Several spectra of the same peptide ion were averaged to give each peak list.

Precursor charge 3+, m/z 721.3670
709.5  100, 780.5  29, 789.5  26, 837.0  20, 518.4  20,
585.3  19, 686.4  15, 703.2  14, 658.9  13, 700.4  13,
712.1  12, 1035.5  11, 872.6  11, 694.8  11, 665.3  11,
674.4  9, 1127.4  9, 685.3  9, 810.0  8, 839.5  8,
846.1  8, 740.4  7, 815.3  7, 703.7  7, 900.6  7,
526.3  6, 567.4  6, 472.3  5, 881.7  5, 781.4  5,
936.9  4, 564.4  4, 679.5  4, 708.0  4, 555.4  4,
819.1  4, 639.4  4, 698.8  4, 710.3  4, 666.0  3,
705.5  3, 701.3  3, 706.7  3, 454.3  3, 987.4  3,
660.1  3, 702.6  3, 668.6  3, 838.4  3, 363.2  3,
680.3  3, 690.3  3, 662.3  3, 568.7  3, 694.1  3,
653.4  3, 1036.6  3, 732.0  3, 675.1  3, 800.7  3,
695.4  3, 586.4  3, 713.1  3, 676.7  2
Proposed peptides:
  GLTEALDDPNTPVVTIYSEK: 0.99
Modifications: none
Chemical formula: C95H152N22O35
Calculated mass: 2161.0790 Da
Backbone bonds with an ion: 10 of 19
Protein match: Sulfide:quinone oxidoreductase, mitochondrial (hmt2, O94284)
Species: Schizosaccharomyces pombe
Residues the ladder does not order: G1-A5, P9-T11, P12-V13, S18-K20
Fragment annotation: 363.2 [y3] | 472.3 [b5] | 518.4 [y9²⁺] | 526.3 [y4] | 585.3 [b6] | 586.4 [b6+i] | 639.4 [y5] | 665.3 [y12-H2O²⁺] | 674.4 [y12²⁺] | 700.4 [b7] | 701.3 [b7+i] | 712.1 [b14²⁺] | 732.0 [y13²⁺] | 740.4 [y6] | 780.5 [y14-H2O²⁺] | 789.5 [y14²⁺] | 810.0 [b16-H2O²⁺] | 815.3 [b8] | 837.0 [y15-H2O²⁺] | 839.5 [y7] | 846.1 [y15²⁺] | 872.6 [y16-H2O²⁺] | 1035.5 [y9] | 1036.6 [y9+i] | 1127.4 [b11]

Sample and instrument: The sample comes from Schizosaccharomyces pombe. Fragmentation by CID. Fragment masses are of low resolution, good to about 0.5 m/z.